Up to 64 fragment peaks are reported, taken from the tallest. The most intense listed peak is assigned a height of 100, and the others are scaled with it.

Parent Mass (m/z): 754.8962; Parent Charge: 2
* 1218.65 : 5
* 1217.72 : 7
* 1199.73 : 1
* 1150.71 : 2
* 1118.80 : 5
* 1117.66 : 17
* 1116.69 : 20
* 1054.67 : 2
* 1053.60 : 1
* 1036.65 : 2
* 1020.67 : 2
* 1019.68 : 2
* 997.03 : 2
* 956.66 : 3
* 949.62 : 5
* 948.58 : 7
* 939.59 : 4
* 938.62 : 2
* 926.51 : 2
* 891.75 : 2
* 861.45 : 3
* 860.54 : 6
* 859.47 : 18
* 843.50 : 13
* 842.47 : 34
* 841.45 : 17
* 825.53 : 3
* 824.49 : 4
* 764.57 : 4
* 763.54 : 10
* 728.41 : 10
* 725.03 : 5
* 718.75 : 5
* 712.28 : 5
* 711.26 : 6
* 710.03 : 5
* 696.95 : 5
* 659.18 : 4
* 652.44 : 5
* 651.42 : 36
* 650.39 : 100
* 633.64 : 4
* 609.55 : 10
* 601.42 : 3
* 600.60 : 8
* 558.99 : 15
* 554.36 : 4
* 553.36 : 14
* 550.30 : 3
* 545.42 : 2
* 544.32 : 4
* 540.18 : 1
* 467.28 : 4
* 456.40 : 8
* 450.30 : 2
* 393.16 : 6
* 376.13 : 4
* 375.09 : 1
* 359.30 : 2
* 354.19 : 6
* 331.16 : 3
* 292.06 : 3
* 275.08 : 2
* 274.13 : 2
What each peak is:
* 359.30 = y3
* 456.40 = y4
* 553.36 = y5
* 650.39 = y6
* 763.54 = y7
* 948.58 = y9
* 1116.69 = y11
* 558.99 = y11++
* 1217.72 = y12
* 609.55 = y12++
* 292.06 = b2
* 393.16 = b3
* 859.47 = b8
* 956.66 = b9
* 1053.60 = b10
* 1150.71 = b11
* 1199.73 = y12-H2O
* 274.13 = b2-H2O
* 376.13 = b3-NH3
* 544.32 = b5-NH3
* 728.41 = b7-H2O
* 841.45 = b8-H2O
* 842.47 = b8-NH3
* 939.59 = b9-NH3
* 1036.65 = b10-NH3
* 554.36 = y5 isotope
* 651.42 = y6 isotope
* 764.57 = y7 isotope
* 843.50 = b8-NH3 isotope
* 860.54 = b8 isotope
* 949.62 = y9 isotope
* 1117.66 = y11 isotope
* 1218.65 = y12 isotope
Possible peptides: {"QYTPAGQLPPPPSR": "99%"}
PTMs: none | Chemical formula: C68H105N19O20 | Calculated monoisotopic mass: 1507.7783 Da | Precursor error: -0.3 ppm | Observed mass: 1507.778 Da | Order not fixed by the main ion series: Q1-Y2, P4-A5, G6-Q7, P12-R14

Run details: The sample comes from Arabidopsis thaliana. Proteins were cut into peptides with trypsin. Spectrometer: LTQ Orbitrap Velos. Fragments were measured at unit resolution, so match them within 0.5 m/z.